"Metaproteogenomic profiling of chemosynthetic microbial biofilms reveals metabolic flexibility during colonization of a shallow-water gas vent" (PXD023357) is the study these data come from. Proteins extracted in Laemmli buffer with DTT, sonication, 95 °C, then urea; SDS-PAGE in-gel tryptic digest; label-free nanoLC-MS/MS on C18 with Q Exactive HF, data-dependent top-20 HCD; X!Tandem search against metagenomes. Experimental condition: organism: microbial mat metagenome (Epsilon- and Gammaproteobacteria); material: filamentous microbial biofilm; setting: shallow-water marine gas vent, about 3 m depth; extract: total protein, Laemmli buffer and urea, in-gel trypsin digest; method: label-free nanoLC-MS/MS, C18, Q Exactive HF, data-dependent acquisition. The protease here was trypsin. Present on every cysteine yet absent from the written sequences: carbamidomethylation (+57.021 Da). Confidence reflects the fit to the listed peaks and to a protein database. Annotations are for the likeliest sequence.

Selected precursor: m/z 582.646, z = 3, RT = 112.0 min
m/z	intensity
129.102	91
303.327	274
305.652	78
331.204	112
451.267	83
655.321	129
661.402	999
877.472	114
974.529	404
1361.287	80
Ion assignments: y3 451.267; y5 661.402; y5^2 331.204; y7 877.472; y8 974.529
Proposed sequence: KWDQTIPTDPLVYR[+14.0157]
Confidence: 40%
Observed mass: 1744.916 Da